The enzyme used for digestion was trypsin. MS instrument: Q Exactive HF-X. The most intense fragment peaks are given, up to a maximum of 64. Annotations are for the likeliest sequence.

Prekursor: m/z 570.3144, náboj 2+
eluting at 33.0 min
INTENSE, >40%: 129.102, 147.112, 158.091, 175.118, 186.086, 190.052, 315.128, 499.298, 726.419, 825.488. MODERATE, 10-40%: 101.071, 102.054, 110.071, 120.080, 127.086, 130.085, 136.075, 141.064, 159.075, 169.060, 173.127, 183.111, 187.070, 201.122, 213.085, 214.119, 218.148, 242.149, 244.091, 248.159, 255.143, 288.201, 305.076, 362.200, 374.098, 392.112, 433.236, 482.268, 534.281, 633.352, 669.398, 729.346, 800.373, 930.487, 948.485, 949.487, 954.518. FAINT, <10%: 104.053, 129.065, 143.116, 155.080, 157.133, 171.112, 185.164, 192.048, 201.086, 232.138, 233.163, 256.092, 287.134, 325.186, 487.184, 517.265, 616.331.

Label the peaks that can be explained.
175.118 is y1 +R, 499.298 is y4 +PIN, 669.398 is y6 +GI, 726.419 is y7 +G, 825.488 is y8 +V, 186.086 is b2 +NA, 315.128 is b3 +E, 482.268 is y4-NH3, 169.060 is b2-NH3, 158.091 is a2, 287.134 is a3, 214.119 is VGG internal, 325.186 is PIN internal, 102.054 is immonium E

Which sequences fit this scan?
NAEVGGIPINR (98%)

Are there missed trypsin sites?
No site was missed.